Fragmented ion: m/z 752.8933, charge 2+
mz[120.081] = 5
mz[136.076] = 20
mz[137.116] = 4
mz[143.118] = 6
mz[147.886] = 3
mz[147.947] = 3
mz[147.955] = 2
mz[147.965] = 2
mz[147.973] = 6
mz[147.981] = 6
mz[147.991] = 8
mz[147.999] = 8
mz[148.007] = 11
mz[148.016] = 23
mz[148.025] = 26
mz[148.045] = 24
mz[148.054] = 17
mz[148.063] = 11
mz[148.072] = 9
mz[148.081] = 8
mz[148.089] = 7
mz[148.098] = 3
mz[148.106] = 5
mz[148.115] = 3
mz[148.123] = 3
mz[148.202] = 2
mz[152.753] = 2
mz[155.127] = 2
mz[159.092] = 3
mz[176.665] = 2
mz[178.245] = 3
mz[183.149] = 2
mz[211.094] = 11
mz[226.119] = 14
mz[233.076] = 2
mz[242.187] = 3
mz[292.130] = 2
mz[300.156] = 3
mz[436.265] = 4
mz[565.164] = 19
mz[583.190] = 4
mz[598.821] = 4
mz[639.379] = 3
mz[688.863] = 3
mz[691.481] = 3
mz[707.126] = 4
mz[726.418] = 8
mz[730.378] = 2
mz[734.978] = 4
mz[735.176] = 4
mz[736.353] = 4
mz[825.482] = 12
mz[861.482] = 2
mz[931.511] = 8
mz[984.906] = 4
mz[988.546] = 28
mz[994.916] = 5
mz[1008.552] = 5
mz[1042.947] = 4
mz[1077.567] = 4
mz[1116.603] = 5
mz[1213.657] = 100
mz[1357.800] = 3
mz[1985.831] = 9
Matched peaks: 1213.657 = y(10)+, 988.546 = y(8)+, 136.076 = imm. Y, 825.482 = y(7)+, 726.418 = y(6)+, 1116.603 = y(9)+, 598.821 = y(10)-NH3++, 137.116 = y(1)-H2O+, 639.379 = y(5)+, 688.863 = y(11)++, 292.130 = b(3)+, 155.127 = y(1)+
Ranked matches:
1. AGYPQYVSEILEK[+8.0142]: almost certain
Precursor error: +1.3 ppm
Matched intensity: 36%
Backbone bonds with an ion: 8 of 12
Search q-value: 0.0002
Protein match: Leucine-rich PPR motif-containing protein, mitochondrial (LRPPRC, P42704)
Position in protein: 315-327
Precursor neutral mass: 1503.772 Da

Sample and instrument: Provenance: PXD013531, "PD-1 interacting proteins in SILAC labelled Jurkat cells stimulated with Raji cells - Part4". Source species: Homo sapiens. Recorded for this sample: strain: Jurkat T cells with heavy-labelled Raji B cells; material: PD-1-OST affinity-purified complexes from cell lysate; extract: Strep-Tactin affinity purification. Proteins were proteolysed with trypsin. Measurements were performed with Orbitrap Fusion Lumos as the instrument. Multiply charged fragments may be listed at their singly charged m/z, since the data were charge-deconvoluted.